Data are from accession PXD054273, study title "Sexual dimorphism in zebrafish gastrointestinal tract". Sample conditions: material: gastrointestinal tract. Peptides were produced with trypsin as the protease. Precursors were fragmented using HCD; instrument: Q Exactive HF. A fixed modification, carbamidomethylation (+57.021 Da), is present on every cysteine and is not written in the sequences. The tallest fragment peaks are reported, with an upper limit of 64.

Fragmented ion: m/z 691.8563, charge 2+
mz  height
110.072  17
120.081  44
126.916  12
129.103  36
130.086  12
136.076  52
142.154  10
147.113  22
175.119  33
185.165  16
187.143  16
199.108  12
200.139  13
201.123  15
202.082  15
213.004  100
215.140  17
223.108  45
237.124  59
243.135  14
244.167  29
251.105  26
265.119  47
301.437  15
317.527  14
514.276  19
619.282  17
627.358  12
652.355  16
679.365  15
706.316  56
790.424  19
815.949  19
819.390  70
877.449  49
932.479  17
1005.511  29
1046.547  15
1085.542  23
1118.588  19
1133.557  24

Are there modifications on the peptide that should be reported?
No reportable modification.

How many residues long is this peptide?
11 amino acid residues.

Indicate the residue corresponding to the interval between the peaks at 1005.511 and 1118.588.
The separation is 113.077, consistent with leucine or isoleucine (L/I) at residue mass 113.084.

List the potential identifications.
TYLQSYLQRPN
Confidence: very strong, 99%

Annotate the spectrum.
mz,ion
237.124,a2
136.076,imm Y
877.449,y7
265.119,b2
1005.511,y8
1118.588,y9
514.276,y4
790.424,y6
627.358,y5

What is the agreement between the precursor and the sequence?
The m/z calculates to 691.8568, so the error is -0.7 ppm.

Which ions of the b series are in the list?
b2.

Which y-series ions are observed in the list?
y4, y5, y6, y7, y8 and y9.

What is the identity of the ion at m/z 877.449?
The peak at m/z 877.449 is y7: the last 7 residues (SYLQRPN), charge 1+.